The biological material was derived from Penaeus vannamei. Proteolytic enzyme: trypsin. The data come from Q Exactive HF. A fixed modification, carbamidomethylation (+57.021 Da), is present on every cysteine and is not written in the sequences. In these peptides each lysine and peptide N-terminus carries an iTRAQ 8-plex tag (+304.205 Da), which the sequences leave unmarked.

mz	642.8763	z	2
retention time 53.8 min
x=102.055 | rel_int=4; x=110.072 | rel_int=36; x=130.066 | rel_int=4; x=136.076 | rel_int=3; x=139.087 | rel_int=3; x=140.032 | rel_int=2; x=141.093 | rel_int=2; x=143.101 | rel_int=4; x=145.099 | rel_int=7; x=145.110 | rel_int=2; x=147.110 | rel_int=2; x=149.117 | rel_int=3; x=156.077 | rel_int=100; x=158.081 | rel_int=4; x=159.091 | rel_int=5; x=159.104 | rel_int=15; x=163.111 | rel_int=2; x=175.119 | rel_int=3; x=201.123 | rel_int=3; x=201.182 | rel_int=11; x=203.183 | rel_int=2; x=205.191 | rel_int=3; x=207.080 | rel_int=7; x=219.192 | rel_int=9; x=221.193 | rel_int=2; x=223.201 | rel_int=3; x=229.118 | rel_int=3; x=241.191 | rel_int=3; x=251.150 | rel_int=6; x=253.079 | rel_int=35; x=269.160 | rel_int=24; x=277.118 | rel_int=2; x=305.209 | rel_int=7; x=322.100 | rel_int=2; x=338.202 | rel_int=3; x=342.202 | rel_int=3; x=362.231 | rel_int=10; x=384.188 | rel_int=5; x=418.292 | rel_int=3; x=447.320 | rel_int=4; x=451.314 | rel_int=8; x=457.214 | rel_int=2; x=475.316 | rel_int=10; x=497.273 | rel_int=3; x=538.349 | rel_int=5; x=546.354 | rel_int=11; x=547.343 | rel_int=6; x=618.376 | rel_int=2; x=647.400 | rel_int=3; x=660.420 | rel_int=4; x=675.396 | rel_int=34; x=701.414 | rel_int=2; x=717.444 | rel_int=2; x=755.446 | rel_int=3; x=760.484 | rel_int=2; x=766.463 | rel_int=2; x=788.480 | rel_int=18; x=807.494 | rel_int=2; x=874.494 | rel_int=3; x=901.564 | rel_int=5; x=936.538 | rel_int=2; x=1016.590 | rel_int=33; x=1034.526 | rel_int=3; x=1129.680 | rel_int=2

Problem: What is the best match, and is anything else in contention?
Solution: GLAEILDIH
Match probability: 99%
Other candidates: n/a

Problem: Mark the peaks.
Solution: 102.055 imm(E), 110.072 imm(H), 156.077 y1, 201.123 int(LD-CO), 229.118 int(LD), 251.150 y2-H2O, 269.160 y2, 342.202 int(ILD), 362.231 b1, 384.188 y3, 447.320 a2, 475.316 b2, 497.273 y4, 546.354 b3, 647.400 a4, 675.396 b4, 760.484 a5, 788.480 b5, 901.564 b6, 1016.590 b7, 1129.680 b8

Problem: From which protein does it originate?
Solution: Putative hfb2 protein (C7M84_016463, A0A3R7PAX5), residues 293 to 301.

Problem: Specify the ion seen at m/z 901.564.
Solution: The ion b6 gives the peak at m/z 901.564; it corresponds to the first 6 residues (GLAEIL), charge 1+.

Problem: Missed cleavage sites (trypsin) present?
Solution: Missed sites: 0.

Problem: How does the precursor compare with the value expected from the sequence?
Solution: Taking 642.8769 as the calculated m/z, the error equals -0.9 ppm.